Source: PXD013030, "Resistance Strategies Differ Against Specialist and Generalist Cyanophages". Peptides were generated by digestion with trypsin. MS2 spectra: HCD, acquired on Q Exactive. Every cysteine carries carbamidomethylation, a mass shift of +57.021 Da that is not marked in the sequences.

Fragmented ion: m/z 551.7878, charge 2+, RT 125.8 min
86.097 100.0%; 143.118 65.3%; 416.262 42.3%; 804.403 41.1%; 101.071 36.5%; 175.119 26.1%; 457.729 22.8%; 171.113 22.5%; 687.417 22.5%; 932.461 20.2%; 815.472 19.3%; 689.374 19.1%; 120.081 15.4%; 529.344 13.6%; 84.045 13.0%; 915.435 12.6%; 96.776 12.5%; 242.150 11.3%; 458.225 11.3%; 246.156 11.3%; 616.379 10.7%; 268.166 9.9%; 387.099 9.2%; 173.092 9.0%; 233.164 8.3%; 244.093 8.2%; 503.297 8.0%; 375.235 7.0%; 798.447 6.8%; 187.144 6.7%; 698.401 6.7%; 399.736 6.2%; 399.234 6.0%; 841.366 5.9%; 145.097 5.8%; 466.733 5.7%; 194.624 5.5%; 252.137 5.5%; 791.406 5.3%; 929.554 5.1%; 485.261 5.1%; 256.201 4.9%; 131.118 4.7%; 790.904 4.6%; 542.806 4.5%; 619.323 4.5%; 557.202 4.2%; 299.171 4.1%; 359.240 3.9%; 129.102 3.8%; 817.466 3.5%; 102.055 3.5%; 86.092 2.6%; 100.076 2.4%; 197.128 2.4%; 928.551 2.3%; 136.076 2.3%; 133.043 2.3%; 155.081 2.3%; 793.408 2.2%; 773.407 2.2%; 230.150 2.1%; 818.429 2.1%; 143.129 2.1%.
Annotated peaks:
y1	175.12
y2	246.16
y3	359.24
y4	416.26
y5	529.34
y6	689.37
y7	804.40
y8	932.46
y8++	466.73
b2	171.11
b3	299.17
y4-NH3	399.23
y8-NH3	915.44
y8-H2O++	457.73
y8-NH3++	458.23
b5-NH3	557.20
a2	143.12
int LQ	242.15
int QD	244.09
immonium Q-NH3	84.05
immonium L/I	86.10
immonium Q	101.07
immonium C(cam)	133.04
Candidates, best first:
- GLQDCLGIAR (99%)
Precursor mass error: +0.9 ppm | Backbone bonds with an ion: 8 of 9 | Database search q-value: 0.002 | Neutral mass: 1101.561 Da | Order not fixed by the main ion series: G1-L2